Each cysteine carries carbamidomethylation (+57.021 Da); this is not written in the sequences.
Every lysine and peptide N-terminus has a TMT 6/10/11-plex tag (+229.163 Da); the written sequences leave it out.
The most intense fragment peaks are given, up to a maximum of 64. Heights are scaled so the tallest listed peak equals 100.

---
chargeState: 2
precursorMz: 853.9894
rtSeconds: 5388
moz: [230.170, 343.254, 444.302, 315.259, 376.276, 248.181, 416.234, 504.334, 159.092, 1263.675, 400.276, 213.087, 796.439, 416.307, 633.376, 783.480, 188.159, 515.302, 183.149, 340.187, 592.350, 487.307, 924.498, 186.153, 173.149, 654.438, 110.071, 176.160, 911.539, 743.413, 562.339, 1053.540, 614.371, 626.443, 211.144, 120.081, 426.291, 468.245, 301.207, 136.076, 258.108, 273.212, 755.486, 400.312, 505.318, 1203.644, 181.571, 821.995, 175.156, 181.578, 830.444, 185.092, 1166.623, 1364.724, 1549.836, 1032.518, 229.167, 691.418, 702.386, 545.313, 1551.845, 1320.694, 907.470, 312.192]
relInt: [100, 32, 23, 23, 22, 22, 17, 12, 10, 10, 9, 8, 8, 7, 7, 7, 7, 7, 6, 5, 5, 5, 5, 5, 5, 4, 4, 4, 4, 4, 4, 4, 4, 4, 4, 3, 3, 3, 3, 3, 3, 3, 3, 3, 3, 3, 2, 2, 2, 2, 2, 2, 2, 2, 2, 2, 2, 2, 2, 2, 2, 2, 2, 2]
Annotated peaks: y1 376.276 | y2 504.334 | y3 633.376 | y4 796.439 | y5 924.498 | y6 1053.540 | y7 1166.623 | y8 1263.675 | y9 1364.724 | b1 343.254 | b2 444.302 | b4 654.438 | b5 783.480 | b6 911.539 | b8 1203.644 | y2-NH3 487.307 | y5-NH3 907.470 | b2-H2O 426.291 | a1 315.259 | a2 416.307 | a4 626.443 | a5 755.486 | internal TPL 312.192 | internal PLE 340.187 | internal PLEQ 468.245 | immonium Y 136.076 | cleaved tag 230.170
Top hit: LTPLEQYEQK (secure, 99%)
Formula: C72[13C]8H129N15[15N]2O23
Monoisotopic mass: 1705.9656 Da
Explained intensity: 64%
Cleavages seen: 9 of 9
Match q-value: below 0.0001
Neutral mass: 1705.964 Da

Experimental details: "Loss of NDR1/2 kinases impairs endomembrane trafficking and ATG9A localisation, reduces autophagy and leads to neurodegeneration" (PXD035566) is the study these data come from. Sample: Mus musculus. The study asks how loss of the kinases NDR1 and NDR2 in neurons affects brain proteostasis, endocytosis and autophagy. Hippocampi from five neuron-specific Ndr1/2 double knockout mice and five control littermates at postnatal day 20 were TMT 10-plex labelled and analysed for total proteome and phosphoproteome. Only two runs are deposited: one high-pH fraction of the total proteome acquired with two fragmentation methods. The protease here was trypsin. Instrument used: Orbitrap Eclipse. Fragmentation used: HCD.